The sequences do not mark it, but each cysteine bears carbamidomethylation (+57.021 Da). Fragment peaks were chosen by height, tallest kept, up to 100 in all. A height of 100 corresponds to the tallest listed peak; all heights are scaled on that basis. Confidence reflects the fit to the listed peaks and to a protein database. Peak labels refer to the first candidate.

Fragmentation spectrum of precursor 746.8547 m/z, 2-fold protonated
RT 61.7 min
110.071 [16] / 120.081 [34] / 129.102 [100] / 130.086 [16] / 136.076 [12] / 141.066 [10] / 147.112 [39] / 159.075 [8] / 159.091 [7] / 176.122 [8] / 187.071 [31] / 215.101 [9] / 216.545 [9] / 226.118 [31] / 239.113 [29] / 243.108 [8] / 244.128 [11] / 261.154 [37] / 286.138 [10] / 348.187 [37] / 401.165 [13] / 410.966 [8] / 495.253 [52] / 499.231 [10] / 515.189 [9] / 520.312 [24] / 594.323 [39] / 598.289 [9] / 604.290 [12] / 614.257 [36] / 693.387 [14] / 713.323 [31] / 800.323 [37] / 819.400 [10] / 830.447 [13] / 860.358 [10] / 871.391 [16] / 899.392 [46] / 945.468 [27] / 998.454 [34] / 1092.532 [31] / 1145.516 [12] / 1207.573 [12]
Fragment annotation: y(1) = 147.112, y(2) = 261.154, y(3) = 348.187, y(4) = 495.253, y(5) = 594.323, y(6) = 693.387, y(7) = 830.447, y(8) = 945.468, y(9) = 1092.532, y(10) = 1207.573, y(10)²⁺ = 604.290, b(2) = 187.071, b(3) = 286.138, b(4) = 401.165, b(7) = 800.323, b(8) = 899.392, b(9) = 998.454, b(10) = 1145.516, y(1)-H2O = 129.102, y(1)-NH3 = 130.086, y(2)-NH3 = 244.128, a(2) = 159.075, a(8) = 871.391, DV internal = 215.101, FDHV internal = 499.231, DFDH internal = 515.189, Imm-H = 110.071, Imm-F = 120.081
First choice: ADVDFDHVVFSNK, probability 0.99
Modified residues: none
Formula: C67H97N17O22
Monoisotopic mass: 1491.6994 Da
Error: -3.1 ppm
Share of listed intensity explained: 75%
Bond coverage: 11 of 12
From protein: Carbohydrate-binding domain-containing protein (IGS65_007965, A0AAX1K1I4)
Measured neutral mass: 1491.695 Da
Residues whose order the peaks leave open: A1-D2

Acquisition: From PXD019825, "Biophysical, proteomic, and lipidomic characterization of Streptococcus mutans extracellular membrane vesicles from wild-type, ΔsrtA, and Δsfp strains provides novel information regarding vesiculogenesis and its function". This sample is of Streptococcus mutans serotype C origin. Proteolysis was carried out with trypsin. Analysis was carried out on Q Exactive HF.